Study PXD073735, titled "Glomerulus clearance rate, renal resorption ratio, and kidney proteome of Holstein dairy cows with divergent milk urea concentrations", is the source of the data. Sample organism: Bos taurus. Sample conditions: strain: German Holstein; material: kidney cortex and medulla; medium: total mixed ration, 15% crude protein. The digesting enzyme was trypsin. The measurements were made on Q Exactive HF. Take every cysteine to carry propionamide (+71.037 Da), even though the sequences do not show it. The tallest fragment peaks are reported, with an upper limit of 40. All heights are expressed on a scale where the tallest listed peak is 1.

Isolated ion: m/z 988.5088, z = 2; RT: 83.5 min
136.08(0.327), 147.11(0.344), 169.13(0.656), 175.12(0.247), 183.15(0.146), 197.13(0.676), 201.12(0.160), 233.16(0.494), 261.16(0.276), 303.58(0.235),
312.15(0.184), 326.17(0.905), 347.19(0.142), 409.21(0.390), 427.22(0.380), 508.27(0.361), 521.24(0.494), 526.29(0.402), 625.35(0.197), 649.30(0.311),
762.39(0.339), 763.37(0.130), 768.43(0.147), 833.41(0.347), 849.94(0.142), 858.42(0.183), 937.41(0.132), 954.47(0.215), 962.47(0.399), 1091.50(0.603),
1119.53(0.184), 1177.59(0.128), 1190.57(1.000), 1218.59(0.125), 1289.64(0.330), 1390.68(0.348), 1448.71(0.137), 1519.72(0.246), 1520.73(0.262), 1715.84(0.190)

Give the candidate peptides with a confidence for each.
{"IFPVETVVEEAIQCAEK": "high"}

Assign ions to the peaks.
- y10, 1190.57
- int PVE, 326.17
- int PV, 197.13
- int PV-CO, 169.13
- y9, 1091.50
- a2, 233.16
- y4, 521.24
- int PVETV, 526.29
- y8, 962.47
- int PVET, 427.22
- y12, 1390.68
- y7, 833.41
- y1, 147.11
- y6, 762.39
- y11, 1289.64
- y5, 649.30
- b2, 261.16
- y13 isotope, 1520.73
- y13, 1519.72
- int PVETVV, 625.35
- y15, 1715.84
- y15++, 858.42
- int TV, 201.12
- b7-H2O, 768.43
- y3, 347.19

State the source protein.
Enoyl-CoA hydratase, mitochondrial (ECHS1, Q58DM8), residues 212 to 228; the same sequence is also encoded elsewhere (other genes: 1).